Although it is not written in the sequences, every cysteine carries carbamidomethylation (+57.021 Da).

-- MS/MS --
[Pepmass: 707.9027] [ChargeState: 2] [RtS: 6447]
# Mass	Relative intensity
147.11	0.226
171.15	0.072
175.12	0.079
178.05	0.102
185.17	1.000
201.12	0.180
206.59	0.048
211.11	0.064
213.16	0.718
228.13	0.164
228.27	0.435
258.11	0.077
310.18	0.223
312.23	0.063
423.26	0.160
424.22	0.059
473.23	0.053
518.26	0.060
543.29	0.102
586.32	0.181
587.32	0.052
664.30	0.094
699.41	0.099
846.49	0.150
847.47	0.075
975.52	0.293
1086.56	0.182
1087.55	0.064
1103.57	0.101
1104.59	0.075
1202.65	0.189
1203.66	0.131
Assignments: 147.11 y1, 185.17 a2, 213.16 b2, 228.13 int. VQ, 258.11 int. QE, 310.18 y2, 312.23 b3, 423.26 y3, 424.22 int. FLY, 518.26 int. QEFL, 543.29 y8-H2O 2+, 586.32 y4, 699.41 y5, 846.49 y6, 975.52 y7, 1086.56 y8-NH3, 1202.65 y9
Interpretation: LVVQEFLYLYK
ID confidence: almost certain, 99%
Modifications: none | Chemical formula: C71H107N13O17 | Monoisotopic mass: 1413.7908 Da | Precursor mass error: +0.0 ppm | Matched intensity: 71% | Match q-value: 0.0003 | Observed mass: 1413.791 Da | Residues whose order the peaks leave open: L1-V2

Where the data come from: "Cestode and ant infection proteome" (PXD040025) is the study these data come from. Source species: Temnothorax nylanderi. The digestion used trypsin. Mass spectrometer Q Exactive HF, fragmentation HCD.